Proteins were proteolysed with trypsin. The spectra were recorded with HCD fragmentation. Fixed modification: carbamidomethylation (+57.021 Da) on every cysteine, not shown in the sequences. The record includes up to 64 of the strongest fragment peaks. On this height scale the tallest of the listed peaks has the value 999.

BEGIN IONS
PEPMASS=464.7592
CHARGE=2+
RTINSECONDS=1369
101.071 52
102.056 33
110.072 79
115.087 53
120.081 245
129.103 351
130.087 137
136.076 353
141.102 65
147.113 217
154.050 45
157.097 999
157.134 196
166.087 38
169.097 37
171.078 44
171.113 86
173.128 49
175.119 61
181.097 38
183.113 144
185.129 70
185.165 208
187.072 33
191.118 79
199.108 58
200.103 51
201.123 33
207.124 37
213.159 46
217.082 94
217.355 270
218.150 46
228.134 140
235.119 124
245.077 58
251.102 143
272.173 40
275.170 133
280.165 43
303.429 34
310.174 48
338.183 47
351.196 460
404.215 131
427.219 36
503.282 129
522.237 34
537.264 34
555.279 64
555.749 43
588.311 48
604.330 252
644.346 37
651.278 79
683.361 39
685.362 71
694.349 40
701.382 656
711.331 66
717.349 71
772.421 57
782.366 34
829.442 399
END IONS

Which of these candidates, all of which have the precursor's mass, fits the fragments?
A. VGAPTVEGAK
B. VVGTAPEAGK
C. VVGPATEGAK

Option: A; peptide: VGAPTVEGAK.

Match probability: 0.99
Marked peaks: 102.056 [imm E], 129.103 [a2], 130.087 [y1-NH3], 141.102 [internal-AP-CO], 147.113 [y1], 157.097 [b2], 169.097 [internal-AP], 171.113 [internal-PT-CO], 181.097 [internal-PT-H2O], 187.072 [internal-EG], 199.108 [internal-PT], 201.123 [y2-NH3], 218.150 [y2], 228.134 [b3], 275.170 [y3], 351.196 [y7++], 404.215 [y4], 427.219 [internal-PTVE], 503.282 [y5], 555.279 [internal-PTVEGA], 604.330 [y6], 701.382 [y7], 772.421 [y8], 829.442 [y9]